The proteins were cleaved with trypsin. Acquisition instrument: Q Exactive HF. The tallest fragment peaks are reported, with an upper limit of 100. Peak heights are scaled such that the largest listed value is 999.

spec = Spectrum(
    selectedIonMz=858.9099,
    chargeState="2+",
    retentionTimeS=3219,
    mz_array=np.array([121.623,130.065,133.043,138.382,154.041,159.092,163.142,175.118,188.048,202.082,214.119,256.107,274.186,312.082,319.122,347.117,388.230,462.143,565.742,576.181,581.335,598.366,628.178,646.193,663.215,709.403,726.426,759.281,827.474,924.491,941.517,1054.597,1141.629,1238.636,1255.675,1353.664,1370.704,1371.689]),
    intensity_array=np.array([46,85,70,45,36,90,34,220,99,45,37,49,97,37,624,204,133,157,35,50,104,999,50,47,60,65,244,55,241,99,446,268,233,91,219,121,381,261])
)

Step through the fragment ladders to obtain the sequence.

Precursor m/z 858.9099 at 2+ works out to 1715.805 Da neutral mass.

The y-ion series, read from the C-terminus, with a start of 19.018 (water plus a proton):
y1 175.118: +156.100 = R
y2 274.186: +99.068 = V
y3 388.230: +114.044 = N
y5 598.366: +210.136 = possibly L/I + P (order not shown)
y6 726.426: +128.060 = Q
y7 827.474: +101.048 = T
y8 941.517: +114.043 = N
y9 1054.597: +113.080 = L/I
y10 1141.629: +87.032 = S
y11 1255.675: +114.046 = N
y12 1370.704: +115.029 = D
From the end of the y ladder to the whole peptide (MH+): 346.11 = possibly C(+57.02) + W (order not shown)

The b series goes from the N-terminus, and its starting value is a proton (1.007):
b2 347.117: +346.110 = possibly C(+57.02) + W (order not shown)
b3 462.143: +115.026 = D
b4 576.181: +114.038 = N
b5 663.215: +87.034 = S

Result: [346.110]DNSLNTQ[210.136]NVR, incomplete where a mass is shown. Leu and Ile weigh the same, so both are written L.

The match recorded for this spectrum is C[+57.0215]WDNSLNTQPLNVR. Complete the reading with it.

The gap of 346.110 is C[+57.0215]W, calculated 346.110.
The gap of 210.136 is PL, calculated 210.137.
Calculated mass 1715.805 Da; observed 1715.805 Da.

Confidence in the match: 99%
Matched peaks:
ion	m/z
y1	175.118
y2	274.186
y3	388.230
y5	598.366
y6	726.426
y7	827.474
y8	941.517
y9	1054.597
y10	1141.629
y11	1255.675
y12	1370.704
b2	347.117
b3	462.143
b4	576.181
b5	663.215
y5-NH3	581.335
y6-NH3	709.403
y8-NH3	924.491
y11-NH3	1238.636
y12-NH3	1353.664
b5-NH3	646.193
b6-NH3	759.281
a1	133.043
a2	319.122
int. NS	202.082
int. NV	214.119
immonium W	159.092